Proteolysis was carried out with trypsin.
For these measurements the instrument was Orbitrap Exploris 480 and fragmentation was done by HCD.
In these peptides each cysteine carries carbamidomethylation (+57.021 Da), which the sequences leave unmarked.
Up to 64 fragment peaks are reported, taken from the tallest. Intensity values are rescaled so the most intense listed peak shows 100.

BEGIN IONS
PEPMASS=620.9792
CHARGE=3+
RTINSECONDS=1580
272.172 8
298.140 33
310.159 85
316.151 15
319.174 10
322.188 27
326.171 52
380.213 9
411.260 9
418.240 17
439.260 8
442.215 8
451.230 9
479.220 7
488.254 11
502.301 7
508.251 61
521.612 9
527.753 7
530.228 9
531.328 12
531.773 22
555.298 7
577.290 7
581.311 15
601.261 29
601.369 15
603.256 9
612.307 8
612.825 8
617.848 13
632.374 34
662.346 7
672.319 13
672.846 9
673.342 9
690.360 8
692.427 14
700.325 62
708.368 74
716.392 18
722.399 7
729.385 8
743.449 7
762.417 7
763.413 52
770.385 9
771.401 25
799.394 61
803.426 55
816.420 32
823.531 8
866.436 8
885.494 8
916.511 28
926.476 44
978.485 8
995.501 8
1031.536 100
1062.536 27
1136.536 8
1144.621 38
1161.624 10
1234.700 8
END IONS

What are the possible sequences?
* ERDEAVVK[+226.0776]SLGEFR (90%)

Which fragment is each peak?
322.19 y2 | 451.23 y3 | 508.25 y4 | 708.37 y6 | 1062.54 y7 | 531.77 y7^2 | 1161.62 y8 | 581.31 y8^2 | 866.44 y13^2 | 530.23 b4 | 601.26 b5 | 700.33 b6 | 799.39 b7 | 577.29 b8^2 | 770.39 b12^2 | 690.36 y6-H2O | 1136.54 b8-NH3 | 771.40 a7 | 555.30 int. K[+226.0776]SL

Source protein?
Tetratricopeptide repeat protein (BHS09_18575, A0AAE6G0M4), residues 102 to 115; number of other genes with the same peptide: 1.

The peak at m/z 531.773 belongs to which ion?
m/z 531.773, ion y7^2, the last 7 residues (KSLGEFR), charge 2+.

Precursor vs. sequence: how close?
The error is -2.3 ppm, given a calculated m/z of 620.9806.

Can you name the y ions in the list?
y2, y3, y4, y6, y7, y8 and y13.